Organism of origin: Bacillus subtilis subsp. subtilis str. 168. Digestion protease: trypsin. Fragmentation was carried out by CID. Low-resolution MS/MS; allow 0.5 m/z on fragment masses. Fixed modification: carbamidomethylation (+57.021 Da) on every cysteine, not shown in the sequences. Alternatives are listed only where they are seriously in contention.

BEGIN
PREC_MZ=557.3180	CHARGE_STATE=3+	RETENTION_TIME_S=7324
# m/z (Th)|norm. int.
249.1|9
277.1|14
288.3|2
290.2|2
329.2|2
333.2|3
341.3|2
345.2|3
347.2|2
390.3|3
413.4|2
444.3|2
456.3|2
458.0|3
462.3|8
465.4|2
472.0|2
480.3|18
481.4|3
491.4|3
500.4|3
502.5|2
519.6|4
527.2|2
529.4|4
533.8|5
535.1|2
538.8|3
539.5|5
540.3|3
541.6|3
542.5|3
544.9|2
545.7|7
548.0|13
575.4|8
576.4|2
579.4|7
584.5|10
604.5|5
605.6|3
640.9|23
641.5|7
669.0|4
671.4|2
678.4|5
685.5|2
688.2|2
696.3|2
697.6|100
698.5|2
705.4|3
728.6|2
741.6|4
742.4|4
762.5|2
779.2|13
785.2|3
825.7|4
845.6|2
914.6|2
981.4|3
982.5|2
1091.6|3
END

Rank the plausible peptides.
IYILNDLFVVPHAR (prob. 99%)

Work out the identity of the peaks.
m/z 249.1: a2
m/z 277.1: b2
m/z 390.3: b3
m/z 413.4: y7(2+)
m/z 462.3: y4-H2O
m/z 480.3: y4
m/z 481.4: y4 isotope
m/z 575.4: y10-H2O(2+)
m/z 579.4: y5
m/z 584.5: y10(2+)
m/z 640.9: y11(2+)
m/z 678.4: y6
m/z 697.6: y12(2+)
m/z 779.2: y13(2+)
m/z 845.6: b7
m/z 1091.6: b9

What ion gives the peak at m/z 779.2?
The ion at m/z 779.2 is y13(2+), corresponding to the last 13 residues (YILNDLFVVPHAR), charge 2+.

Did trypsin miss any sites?
No missed cleavages.